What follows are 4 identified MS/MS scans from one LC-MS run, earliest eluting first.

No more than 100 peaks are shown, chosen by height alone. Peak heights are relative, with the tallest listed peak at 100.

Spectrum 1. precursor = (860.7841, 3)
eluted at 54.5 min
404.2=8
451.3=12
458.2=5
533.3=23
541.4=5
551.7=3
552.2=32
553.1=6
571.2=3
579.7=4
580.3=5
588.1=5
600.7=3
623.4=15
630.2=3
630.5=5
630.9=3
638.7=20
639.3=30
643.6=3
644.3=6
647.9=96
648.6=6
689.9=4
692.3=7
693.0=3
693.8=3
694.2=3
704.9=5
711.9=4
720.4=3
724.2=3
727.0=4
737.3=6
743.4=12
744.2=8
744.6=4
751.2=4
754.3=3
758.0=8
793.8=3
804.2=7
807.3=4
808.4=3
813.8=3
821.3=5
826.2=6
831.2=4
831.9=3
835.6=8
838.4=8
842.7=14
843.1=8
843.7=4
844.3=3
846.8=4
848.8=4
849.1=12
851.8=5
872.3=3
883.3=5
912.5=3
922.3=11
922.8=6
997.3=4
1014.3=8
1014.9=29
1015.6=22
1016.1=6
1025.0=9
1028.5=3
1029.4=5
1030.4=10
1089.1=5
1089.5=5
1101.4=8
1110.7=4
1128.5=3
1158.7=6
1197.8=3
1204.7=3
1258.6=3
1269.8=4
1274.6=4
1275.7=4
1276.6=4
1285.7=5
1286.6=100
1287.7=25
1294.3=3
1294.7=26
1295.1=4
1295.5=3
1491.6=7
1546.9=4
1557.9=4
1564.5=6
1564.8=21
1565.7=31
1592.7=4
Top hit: [+304.2071]-VEPLDDQGQPSSGQTNATK[+304.2071] - 0.99
Molecular formula: C96[13C]14H180N26[15N]4O40; Monoisotopic mass: 2579.3324 Da; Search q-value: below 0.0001
Fragment ions: 404.2 b1 | 451.3 y1 | 533.3 b2 | 552.2 y2 | 553.1 y2+i | 623.4 y3 | 639.3 y10-H2O(2+) or y10-NH3(2+) | 647.9 y10(2+) | 692.3 b10(2+) | 711.9 y11(2+) | 720.4 y4-NH3 | 737.3 y4 | 743.4 b4 | 744.2 b4+i | 838.4 y5 | 922.3 b15(2+) | 1014.9 b17(2+) | 1025.0 y17(2+) | 1089.1 y18(2+) | 1286.6 b9 | 1287.7 b9+i | 1294.7 y10

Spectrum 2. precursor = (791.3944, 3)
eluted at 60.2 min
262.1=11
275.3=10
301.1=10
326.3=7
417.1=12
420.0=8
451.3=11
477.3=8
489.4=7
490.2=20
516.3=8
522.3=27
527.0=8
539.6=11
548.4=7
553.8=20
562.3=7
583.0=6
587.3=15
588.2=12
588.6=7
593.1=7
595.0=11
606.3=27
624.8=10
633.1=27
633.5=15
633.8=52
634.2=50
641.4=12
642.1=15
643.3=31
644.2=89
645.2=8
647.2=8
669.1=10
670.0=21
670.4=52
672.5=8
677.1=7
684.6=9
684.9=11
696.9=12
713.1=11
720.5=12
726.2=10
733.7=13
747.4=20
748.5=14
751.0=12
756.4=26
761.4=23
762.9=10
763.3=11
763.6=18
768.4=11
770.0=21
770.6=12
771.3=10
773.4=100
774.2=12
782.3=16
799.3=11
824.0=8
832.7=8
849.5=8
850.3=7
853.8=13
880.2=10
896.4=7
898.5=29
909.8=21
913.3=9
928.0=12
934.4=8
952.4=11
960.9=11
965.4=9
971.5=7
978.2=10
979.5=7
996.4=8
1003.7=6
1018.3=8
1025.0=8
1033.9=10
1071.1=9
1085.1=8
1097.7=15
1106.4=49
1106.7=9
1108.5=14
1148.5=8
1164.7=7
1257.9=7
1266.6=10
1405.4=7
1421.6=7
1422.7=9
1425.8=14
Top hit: [+304.2071]-TAEANDVTPQEWC[+57.0215]DK[+304.2071] - 0.95
Molecular formula: C89[13C]14H160N22[15N]4O35S; Monoisotopic mass: 2371.1611 Da; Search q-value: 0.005
Fragment ions: 451.3 y1 | 477.3 b2 | 548.4 y2-H2O | 553.8 b8(2+) | 606.3 b3 | 633.8 y7(2+) | 684.6 y8(2+) | 726.2 y3 | 773.4 b5-H2O | 774.2 b5-H2O+i | 824.0 b12(2+) | 1106.4 b8 | 1266.6 y7

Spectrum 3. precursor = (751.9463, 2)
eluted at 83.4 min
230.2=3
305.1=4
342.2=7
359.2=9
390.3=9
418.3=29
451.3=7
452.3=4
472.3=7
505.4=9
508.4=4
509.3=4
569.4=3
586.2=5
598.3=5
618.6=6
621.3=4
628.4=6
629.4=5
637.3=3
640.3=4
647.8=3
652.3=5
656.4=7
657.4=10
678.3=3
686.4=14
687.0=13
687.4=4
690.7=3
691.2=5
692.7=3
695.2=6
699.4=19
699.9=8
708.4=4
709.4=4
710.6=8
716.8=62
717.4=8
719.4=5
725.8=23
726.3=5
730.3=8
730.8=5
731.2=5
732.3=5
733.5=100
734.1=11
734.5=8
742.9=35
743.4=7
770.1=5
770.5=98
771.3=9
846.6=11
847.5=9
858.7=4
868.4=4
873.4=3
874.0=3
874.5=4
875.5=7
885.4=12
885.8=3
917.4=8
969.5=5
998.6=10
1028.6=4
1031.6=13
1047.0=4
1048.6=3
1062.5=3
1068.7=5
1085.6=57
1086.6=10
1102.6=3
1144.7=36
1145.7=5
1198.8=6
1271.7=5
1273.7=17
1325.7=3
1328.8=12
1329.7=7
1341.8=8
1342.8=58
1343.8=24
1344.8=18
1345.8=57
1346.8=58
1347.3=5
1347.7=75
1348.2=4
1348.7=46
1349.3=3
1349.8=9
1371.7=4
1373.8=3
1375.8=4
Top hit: [+304.2071]-LSLDLANLPSR - 0.99
Molecular formula: C60[13C]7H116N16[15N]2O20; Monoisotopic mass: 1501.8789 Da; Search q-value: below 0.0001
Fragment ions: 342.2 y3-NH3 | 359.2 y3 | 390.3 a1 | 418.3 b1 | 472.3 y4 | 505.4 b2 | 569.4 y5-NH3 | 618.6 b3 | 640.3 y6-NH3 | 657.4 y6 | 733.5 b4 | 742.9 prec-H2O(2+) | 770.5 y7 | 846.6 b5 | 868.4 y8-NH3 | 885.4 y8 | 917.4 b6 | 998.6 y9 | 1031.6 b7 | 1085.6 y10 | 1086.6 y10+i | 1144.7 b8 | 1145.7 b8+i | 1328.8 b10 | 1329.7 b10+i

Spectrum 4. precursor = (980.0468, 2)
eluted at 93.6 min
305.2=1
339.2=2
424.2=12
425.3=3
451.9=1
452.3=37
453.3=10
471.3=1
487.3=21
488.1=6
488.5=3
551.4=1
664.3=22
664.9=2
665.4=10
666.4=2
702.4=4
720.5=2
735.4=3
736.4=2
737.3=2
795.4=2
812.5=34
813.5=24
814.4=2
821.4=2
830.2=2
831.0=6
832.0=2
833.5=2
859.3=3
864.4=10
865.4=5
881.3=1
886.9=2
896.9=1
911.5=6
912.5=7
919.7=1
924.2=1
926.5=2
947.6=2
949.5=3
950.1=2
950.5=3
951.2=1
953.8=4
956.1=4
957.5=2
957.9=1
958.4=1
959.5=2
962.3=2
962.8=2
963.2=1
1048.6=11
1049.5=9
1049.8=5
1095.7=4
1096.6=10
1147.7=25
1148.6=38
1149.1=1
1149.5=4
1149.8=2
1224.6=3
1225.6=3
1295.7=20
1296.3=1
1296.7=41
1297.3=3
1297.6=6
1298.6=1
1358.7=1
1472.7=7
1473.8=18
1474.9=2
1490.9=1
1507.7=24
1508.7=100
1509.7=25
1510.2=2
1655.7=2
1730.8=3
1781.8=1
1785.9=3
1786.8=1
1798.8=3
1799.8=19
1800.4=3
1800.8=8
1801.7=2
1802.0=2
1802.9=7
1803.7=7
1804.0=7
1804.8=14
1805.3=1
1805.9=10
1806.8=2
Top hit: [+304.2071]-FPDAELAVPIDQLAR - 0.99
Molecular formula: C83[13C]7H144N20[15N]2O26; Monoisotopic mass: 1958.0798 Da; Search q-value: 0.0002
Fragment ions: 424.2 a1 | 452.3 b1 | 453.3 b1+i | 487.3 y4 | 488.1 y4+i | 664.3 b3 | 735.4 b4 | 812.5 y7 | 864.4 b5 | 865.4 b5+i | 911.5 y8 | 949.5 a6 | 959.5 b6-H2O | 1048.6 b7 | 1049.5 b7+i | 1095.7 y10 | 1147.7 b8 | 1224.6 y11 | 1295.7 y12 | 1472.7 b11 | 1507.7 y14

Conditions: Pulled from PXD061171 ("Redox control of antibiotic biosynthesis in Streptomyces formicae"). The sample was taken from Streptomyces formicae. Experimental condition: material: whole-cell biomass; medium: SFM agar; time: 5 days growth. Proteins were digested with trypsin. Instrument: Orbitrap Eclipse, CID. MS2 resolution: low (0.5 m/z tolerance).